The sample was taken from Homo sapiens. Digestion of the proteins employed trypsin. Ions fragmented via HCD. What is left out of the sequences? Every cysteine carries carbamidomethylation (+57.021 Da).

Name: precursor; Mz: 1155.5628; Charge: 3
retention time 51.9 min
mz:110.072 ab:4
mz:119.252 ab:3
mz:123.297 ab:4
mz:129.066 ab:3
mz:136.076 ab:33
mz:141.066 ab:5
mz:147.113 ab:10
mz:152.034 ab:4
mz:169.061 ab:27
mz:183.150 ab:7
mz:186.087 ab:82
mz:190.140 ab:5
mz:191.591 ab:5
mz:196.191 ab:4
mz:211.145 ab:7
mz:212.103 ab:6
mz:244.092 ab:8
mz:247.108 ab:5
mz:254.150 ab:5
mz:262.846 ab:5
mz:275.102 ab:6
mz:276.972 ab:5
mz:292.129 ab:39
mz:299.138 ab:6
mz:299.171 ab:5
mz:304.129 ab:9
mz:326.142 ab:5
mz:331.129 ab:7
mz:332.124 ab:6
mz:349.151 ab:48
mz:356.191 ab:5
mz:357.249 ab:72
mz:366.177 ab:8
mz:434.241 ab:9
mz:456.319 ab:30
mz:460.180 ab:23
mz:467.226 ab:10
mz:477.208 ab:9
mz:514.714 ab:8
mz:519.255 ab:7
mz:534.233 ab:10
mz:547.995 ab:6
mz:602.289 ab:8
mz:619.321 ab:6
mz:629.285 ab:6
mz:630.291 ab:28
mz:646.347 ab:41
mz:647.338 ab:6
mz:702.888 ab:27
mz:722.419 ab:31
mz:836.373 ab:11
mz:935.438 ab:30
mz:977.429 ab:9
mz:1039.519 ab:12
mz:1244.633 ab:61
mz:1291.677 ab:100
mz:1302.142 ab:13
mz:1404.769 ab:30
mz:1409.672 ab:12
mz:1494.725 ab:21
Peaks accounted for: y11 (1291.68) | b2 (186.09) | y3 (357.25) | y22^2 (1244.63) | b3 (349.15) | y11^2 (646.35) | int. QY (292.13) | imm Y (136.08) | y6 (722.42) | y4 (456.32) | y12 (1404.77) | b6-NH3 (630.29) | b2-NH3 (169.06) | y12^2 (702.89) | b4-NH3 (460.18) | y27^2 (1494.73) | y23^2 (1302.14) | y25^2 (1409.67) | y28^3 (1039.52) | b5 (534.23) | y1 (147.11) | b4 (477.21) | b9 (977.43) | int. QD (244.09) | int. HQ(deam)V (366.18) | int. LP-CO (183.15) | int. LP (211.15) | int. PNS (299.14) | b3-NH3 (332.12) | int. PN (212.10) | int. QGL (299.17) | imm H (110.07)
Possible peptides:
1) GQYQGLSQDPNSLSNLDQDLPNNMIHQ(deam)VPIK (85%)
Modifications: deamidation on Q27 | Calculated monoisotopic mass: 3463.6678 Da | Matched intensity: 81% | Protein match: UDP-glucose:glycoprotein glucosyltransferase 1 (UGGT1, Q9NYU2) | Location: 1436-1466 | Species: Homo sapiens | Observed mass: 3463.667 Da | Residues whose order the peaks leave open: G1-Q2, S7-Q8, P10-D19, P21-I25, H26-Q27, P29-I30